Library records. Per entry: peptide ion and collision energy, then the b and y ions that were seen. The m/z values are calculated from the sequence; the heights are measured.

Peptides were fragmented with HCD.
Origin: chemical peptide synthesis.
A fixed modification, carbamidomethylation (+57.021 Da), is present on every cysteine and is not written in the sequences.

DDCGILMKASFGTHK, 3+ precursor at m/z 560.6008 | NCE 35
147.11  5698 (y1+)
231.06  3799 (b2+)
374.19  300 (y7++)
385.22  400 (y3+)
391.09  1000 (b3+)
438.24  2300 (y8++)
442.24  1801 (y4+)
448.11  1500 (b4+)
503.76  2000 (y9++)
560.30  10000 (y10++)
589.31  1700 (y5+)
616.84  1500 (y11++)
645.36  4500 (y12++)
725.37  2600 (y13++)
747.38  6401 (y7+)
875.47  3301 (y8+)
1006.51  2200 (y9+)
1119.60  600 (y10+)

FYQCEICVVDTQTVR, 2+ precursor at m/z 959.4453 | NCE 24
175.12  800 (y1+)
274.19  400 (y2+)
311.14  1100 (b2+)
375.24  1200 (y3+)
439.20  2500 (b3+)
503.29  900 (y4+)
599.23  900 (b4+)
604.34  2000 (y5+)
719.37  5400 (y6+)
728.27  2400 (b5+)
740.35  500 (y12++)
804.38  3000 (y13++)
818.44  6001 (y7+)
841.35  2700 (b6+)
885.91  300 (y14++)
917.51  2800 (y8+)
1001.39  800 (b7+)
1077.54  10000 (y9+)
1100.45  1400 (b8+)
1190.62  4700 (y10+)
1199.52  1100 (b9+)
1314.55  300 (b10+)
1319.66  3101 (y11+)
1415.60  300 (b11+)
1479.69  5098 (y12+)
1607.75  700 (y13+)

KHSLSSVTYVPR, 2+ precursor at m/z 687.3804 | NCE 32
175.12  500 (y1+)
266.16  2300 (b2+)
272.17  1100 (y2+)
353.19  500 (b3+)
371.24  300 (y3+)
466.28  300 (b4+)
534.30  200 (y4+)
623.33  6001 (y11++)
635.35  1100 (y5+)
640.34  200 (b6+)
734.42  600 (y6+)
821.45  1200 (y7+)
908.48  3000 (y8+)
1003.52  300 (b9+)
1021.57  2700 (y9+)
1102.59  400 (b10+)
1108.60  10000 (y10+)
1245.66  800 (y11+)

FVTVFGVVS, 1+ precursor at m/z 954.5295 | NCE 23
447.26  2000 (b4+)
508.28  2300 (y5+)
651.35  3301 (b6+)
750.42  10000 (b7+)
849.49  3899 (b8+)

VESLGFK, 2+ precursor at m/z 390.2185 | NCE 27
147.11  800 (y1+)
229.12  3101 (b2+)
294.18  800 (y2+)
316.15  300 (b3+)
351.20  2300 (y3+)
464.29  800 (y4+)
551.32  10000 (y5+)
680.36  6802 (y6+)

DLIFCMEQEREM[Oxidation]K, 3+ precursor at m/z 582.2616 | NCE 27
229.12  3101 (b2+)
294.15  300 (y2+)
342.20  700 (b3+)
548.74  400 (y8++)
628.76  3000 (y9++)
702.29  10000 (y10++)
758.83  5898 (y11++)
836.39  200 (y6+)
965.44  200 (y7+)
1096.48  300 (y8+)

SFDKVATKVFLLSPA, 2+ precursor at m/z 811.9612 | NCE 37
187.11  10000 (y2+)
235.11  1100 (b2+)
274.14  2000 (y3+)
350.13  800 (b3+)
478.23  500 (b4+)
488.78  100 (b9++)
562.31  100 (b10++)
577.30  1700 (b5+)
648.34  800 (b6+)
749.38  500 (b7+)
877.48  300 (b8+)
976.55  300 (b9+)
1123.61  200 (b10+)
1236.70  100 (b11+)

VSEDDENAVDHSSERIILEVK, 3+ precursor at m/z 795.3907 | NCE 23
147.11  1000 (y1+)
187.11  2999 (b2+)
246.18  5000 (y2+)
655.88  1999 (y11++)
713.39  2999 (y12++)
762.92  1999 (y13++)
798.44  2999 (y14++)
855.46  5000 (y15++)
919.98  2999 (y16++)
977.50  5999 (y17++)
1035.01  6998 (y18++)
1070.00  10000 (b19++)
1099.53  6998 (y19++)
1119.53  1999 (b20++)
1143.05  9001 (y20++)

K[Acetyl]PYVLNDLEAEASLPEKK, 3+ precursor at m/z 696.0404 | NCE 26
147.11  700 (y1+)
268.17  1600 (b2+)
275.21  2600 (y2+)
351.21  200 (y6++)
379.22  200 (b6++)
386.73  1300 (y7++)
404.25  100 (y3+)
431.23  1700 (b3+)
436.73  2500 (b7++)
451.25  1200 (y8++)
486.77  2900 (y9++)
493.27  2800 (b8++)
501.30  7598 (y4+)
530.30  2600 (b4+)
551.29  1500 (y10++)
557.79  4700 (b9++)
593.31  2900 (b10++)
607.83  800 (y11++)
614.39  1801 (y5+)
643.38  1899 (b5+)
657.83  1801 (b11++)
665.35  400 (y12++)
693.35  1200 (b12++)
701.42  5898 (y6+)
722.37  900 (y13++)
736.87  400 (b13++)
757.42  1100 (b6+)
772.46  6899 (y7+)
778.91  3000 (y14++)
793.41  100 (b14++)
828.45  1801 (y15++)
872.45  10000 (b7+)
901.50  4900 (y8+)
909.98  3899 (y16++)
958.50  5801 (y17++)
972.54  6299 (y9+)
985.54  3401 (b8+)
1101.58  3201 (y10+)
1114.58  3601 (b9+)
1185.61  1300 (b10+)
1214.66  200 (y11+)
1314.66  400 (b11+)
1585.81  200 (b14+)

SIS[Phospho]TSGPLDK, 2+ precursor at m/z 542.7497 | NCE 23
147.11  500 (y1+)
201.12  4500 (b2+)
262.14  700 (y2+)
368.12  900 (b3+)
472.28  500 (y4+)
499.23  600 (y9++)
529.30  1500 (y5+)
556.20  200 (b5+)
616.33  1700 (y6+)
717.38  1400 (y7+)
884.38  10000 (y8+)
938.39  300 (b9+)

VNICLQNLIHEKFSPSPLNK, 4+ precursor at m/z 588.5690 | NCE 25
147.11  300 (y1+)
214.12  5098 (b2+)
261.16  200 (y2+)
327.20  1200 (b3+)
328.19  500 (y6++)
371.71  200 (y7++)
428.56  200 (y11+++)
471.29  500 (y4+)
487.23  200 (b4+)
509.29  100 (y9++)
541.97  300 (y14+++)
558.32  100 (y5+)
573.81  400 (y10++)
584.65  1000 (y15+++)
600.32  100 (b5+)
622.35  3401 (y16+++)
627.66  100 (b16+++)
642.34  1400 (y11++)
655.38  900 (y6+)
675.69  8901 (y17+++)
698.88  1100 (y12++)
713.39  10000 (y18+++)
742.41  700 (y7+)
751.40  3201 (y19+++)
812.45  1100 (y14++)
842.42  200 (b7+)
848.95  100 (b14++)
876.48  1100 (y15++)
889.48  400 (y8+)
933.02  1500 (y16++)
940.99  100 (b16++)
955.50  100 (b8+)
1013.03  1200 (y17++)

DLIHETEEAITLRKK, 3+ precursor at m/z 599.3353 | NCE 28
147.11  1200 (y1+)
229.12  3000 (b2+)
275.21  200 (y2+)
323.22  900 (y5++)
342.20  500 (b3+)
379.77  1000 (y6++)
415.28  1600 (y7++)
419.70  200 (b7++)
431.31  400 (y3+)
479.26  1000 (b4+)
479.81  500 (y8++)
484.22  1100 (b8++)
519.74  900 (b9++)
544.33  100 (y9++)
544.39  1100 (y4+)
576.28  200 (b10++)
594.85  1000 (y10++)
608.30  700 (b5+)
626.81  300 (b11++)
645.44  5801 (y5+)
659.37  3301 (y11++)
709.35  400 (b6+)
727.90  10000 (y12++)
758.52  1500 (y6+)
761.40  400 (b13++)
784.44  2600 (y13++)
825.45  1500 (b14++)
829.56  800 (y7+)
838.39  900 (b7+)
958.60  200 (y8+)
967.44  1801 (b8+)
1038.47  2500 (b9+)
1151.56  200 (b10+)
1188.69  300 (y10+)